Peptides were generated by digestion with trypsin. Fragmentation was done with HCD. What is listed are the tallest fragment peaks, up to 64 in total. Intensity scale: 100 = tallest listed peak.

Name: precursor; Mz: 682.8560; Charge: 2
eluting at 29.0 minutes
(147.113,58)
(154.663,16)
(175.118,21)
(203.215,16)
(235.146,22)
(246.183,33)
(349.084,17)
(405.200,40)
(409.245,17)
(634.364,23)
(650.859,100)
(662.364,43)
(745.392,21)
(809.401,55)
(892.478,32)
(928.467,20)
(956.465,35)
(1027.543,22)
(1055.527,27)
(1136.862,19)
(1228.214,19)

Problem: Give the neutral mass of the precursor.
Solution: Evaluating 2 × (m/z − 1.00728) gives 1363.697 Da.

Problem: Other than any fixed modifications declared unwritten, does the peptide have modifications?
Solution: Yes, the peptide has oxidation on M7.

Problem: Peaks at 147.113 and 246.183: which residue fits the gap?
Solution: The match is valine (V): gap 99.070, residue mass 99.068.

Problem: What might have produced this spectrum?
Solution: RALSAYM(ox)FYVK
Confidence: 0.99
Lower-ranked matches: nothing close

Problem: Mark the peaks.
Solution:
mz,ion
650.86,parent-CH4SO(2+)
147.11,y1
809.40,b7
662.36,b6
405.20,b7(2+)
956.47,b8
246.18,y2
1055.53,b9-CH4SO
634.36,a6
928.47,a8
409.25,y3

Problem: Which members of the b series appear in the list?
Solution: b6, b7 and b8.